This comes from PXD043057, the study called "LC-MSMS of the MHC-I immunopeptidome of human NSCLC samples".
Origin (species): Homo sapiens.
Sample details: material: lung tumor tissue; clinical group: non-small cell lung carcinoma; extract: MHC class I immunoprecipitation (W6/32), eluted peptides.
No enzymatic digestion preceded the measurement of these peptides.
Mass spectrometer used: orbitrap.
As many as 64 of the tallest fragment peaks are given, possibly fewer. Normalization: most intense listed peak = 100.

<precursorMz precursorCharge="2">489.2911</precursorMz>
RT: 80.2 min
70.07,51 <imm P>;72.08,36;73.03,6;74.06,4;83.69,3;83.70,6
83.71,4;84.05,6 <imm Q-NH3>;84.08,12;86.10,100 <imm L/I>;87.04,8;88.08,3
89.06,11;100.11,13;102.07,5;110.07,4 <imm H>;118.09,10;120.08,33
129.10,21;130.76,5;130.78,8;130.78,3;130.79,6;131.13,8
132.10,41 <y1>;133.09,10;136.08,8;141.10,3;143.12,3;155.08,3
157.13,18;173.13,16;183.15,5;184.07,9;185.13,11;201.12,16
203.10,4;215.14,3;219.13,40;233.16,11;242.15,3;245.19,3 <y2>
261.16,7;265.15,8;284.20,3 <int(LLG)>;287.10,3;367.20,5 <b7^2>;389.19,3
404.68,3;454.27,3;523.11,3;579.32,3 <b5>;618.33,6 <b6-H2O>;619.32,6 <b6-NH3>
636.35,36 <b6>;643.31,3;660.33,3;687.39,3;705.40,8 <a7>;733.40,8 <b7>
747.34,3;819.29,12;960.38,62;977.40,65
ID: QHSLLGPIL [about even, 60%]; or something unlisted [about even, 40%]
Neutral mass: 976.568 Da